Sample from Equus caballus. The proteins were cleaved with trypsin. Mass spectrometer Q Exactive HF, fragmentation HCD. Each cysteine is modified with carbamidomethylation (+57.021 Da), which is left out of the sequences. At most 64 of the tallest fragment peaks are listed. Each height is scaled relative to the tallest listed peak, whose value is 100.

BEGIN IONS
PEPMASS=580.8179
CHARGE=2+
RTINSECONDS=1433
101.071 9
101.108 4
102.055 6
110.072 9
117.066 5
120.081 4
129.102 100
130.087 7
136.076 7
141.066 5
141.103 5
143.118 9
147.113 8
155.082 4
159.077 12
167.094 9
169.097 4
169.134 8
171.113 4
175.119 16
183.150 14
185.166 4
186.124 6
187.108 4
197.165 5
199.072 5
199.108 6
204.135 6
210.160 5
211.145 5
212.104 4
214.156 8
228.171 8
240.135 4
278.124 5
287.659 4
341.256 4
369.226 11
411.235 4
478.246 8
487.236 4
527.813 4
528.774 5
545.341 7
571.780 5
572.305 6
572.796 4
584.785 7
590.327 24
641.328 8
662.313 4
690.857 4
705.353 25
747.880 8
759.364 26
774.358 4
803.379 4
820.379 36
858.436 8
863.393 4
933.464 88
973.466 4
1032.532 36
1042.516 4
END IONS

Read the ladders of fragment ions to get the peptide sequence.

The 2+ precursor ion, m/z 580.8179, has neutral mass 1159.621 Da.

y ladder (C-terminus first), start = water + proton (19.018):
y1 175.119: +156.101 = R
y? 590.327: +415.208 = an unresolved gap
y? 705.353: +115.026 = D
y? 820.379: +115.026 = D
y? 933.464: +113.085 = L/I
y? 1032.532: +99.068 = V
Going from the last y ion to the whole peptide (MH+): 128.10 = K

b ions in order from the N-terminus, measured from a proton (1.007):
b2 228.171: +227.164 = perhaps K + V (order unknown)
b3 341.256: +113.085 = L/I

These singly charged ions give only part of the sequence: KVLDD[415.208 Da]R. L is written for L/I.

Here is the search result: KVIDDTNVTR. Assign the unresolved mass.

TNVT accounts for the 415.208 gap (calc. 415.207).
Calculated mass 1159.620 Da; observed 1159.621 Da.

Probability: 0.99
Labelled peaks: 933.464 = y8, 820.379 = y7, 1032.532 = y9, 705.353 = y6, 590.327 = y5, 175.119 = y1, 228.171 = b2, 572.305 = parent-NH3++, 211.145 = b2-NH3, 210.160 = b2-H2O, 341.256 = b3, 101.108 = a1